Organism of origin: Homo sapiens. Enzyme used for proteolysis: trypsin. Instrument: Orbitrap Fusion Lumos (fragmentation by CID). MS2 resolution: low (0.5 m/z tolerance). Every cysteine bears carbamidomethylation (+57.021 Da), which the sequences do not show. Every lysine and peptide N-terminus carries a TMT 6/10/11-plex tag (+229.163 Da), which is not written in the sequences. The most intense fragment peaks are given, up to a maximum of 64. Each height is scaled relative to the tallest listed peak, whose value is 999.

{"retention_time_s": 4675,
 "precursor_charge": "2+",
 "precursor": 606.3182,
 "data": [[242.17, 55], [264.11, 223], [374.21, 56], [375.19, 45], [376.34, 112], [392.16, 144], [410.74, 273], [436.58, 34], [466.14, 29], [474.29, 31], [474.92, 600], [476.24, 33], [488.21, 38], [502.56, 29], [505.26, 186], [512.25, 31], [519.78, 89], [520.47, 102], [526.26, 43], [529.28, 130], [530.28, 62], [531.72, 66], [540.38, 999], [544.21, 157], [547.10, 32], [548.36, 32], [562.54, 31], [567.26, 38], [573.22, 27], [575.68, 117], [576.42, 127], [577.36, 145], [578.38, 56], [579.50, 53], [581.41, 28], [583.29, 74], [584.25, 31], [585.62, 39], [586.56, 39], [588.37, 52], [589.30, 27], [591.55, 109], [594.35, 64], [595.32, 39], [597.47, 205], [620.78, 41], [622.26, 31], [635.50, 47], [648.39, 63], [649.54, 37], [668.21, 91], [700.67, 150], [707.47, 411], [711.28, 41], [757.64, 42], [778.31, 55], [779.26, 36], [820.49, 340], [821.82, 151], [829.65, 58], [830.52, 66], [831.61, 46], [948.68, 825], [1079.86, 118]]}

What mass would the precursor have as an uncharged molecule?
That works out to 1210.622 Da: (m/z − 1.00728) × 2.

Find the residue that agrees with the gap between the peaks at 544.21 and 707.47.
Subtraction gives 163.26, which matches the residue mass of tyrosine (Y) (163.06).

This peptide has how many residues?
Residues: 8.

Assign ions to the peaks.
y2+ 264.11; y3+ 392.16; y4+ 505.26; y5+ 668.21; b3+ 544.21; b4+ 707.47; b5+ 820.49; b6+ 948.68; y3-H2O+ 374.21; y4-NH3+ 488.21; b3-H2O+ 526.26; precursor-H2O++ 597.47

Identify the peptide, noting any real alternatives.
1) NSLYLQMN | near certain

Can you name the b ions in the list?
b3, b4, b5 and b6.

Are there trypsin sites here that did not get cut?
None present.

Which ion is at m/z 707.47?
Peak at m/z 707.47, assigned b4+: the first 4 residues (NSLY), charge 1+.

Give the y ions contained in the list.
y2, y3, y4 and y5.